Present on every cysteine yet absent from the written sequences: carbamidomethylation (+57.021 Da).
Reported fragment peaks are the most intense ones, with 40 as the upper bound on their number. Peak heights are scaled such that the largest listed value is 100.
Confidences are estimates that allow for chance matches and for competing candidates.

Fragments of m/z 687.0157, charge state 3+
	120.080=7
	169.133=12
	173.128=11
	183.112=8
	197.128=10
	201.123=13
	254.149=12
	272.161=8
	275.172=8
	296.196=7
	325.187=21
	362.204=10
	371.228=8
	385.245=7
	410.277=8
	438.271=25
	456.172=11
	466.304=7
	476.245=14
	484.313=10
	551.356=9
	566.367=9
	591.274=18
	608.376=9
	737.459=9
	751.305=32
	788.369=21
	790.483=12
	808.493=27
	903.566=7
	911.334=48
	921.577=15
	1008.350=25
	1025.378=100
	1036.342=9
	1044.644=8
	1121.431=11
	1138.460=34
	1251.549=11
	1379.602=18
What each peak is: 275.172 is y3; 362.204 is y4; 476.245 is y5; 591.274 is y6; 751.305 is y7; 911.334 is y8; 456.172 is y8^2; 1025.378 is y9; 1138.460 is y10; 1251.549 is y11; 1379.602 is y13; 788.369 is y15^2; 201.123 is b2; 371.228 is b4; 484.313 is b5; 737.459 is b8; 808.493 is b9; 921.577 is b10; 1008.350 is y9-NH3; 1121.431 is y10-NH3; 183.112 is b2-H2O; 296.196 is b3-H2O; 466.304 is b5-H2O; 790.483 is b9-H2O; 903.566 is b10-H2O; 173.128 is a2; 169.133 is internal PV-CO; 197.128 is internal PV; 254.149 is internal PVG; 272.161 is internal TLG; 325.187 is internal PVGA; 385.245 is internal TLGL; 438.271 is internal PVGAL; 551.356 is internal PVGALI
Sequence: VTLGLPVGALINCCDNSGAK, probability 99%
Modified residues: only the fixed ones | Chemical formula: C86H147N25O29S2 | Calculated monoisotopic mass: 2058.0238 Da | Precursor mass error: +0.7 ppm | Share of listed intensity explained: 92% | Protein's organism: Toxoplasma gondii | Neutral mass: 2058.025 Da | Order taken from the database: V1-T2, L3-G4, P6-V7, G18-K20

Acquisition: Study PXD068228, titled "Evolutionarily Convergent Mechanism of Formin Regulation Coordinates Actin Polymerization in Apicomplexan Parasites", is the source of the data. The sample originates from Toxoplasma gondii ME49. Recorded for this sample: strain: ME49; extract: in-gel tryptic digest. Digestion was done with trypsin. The instrument used was Orbitrap Eclipse.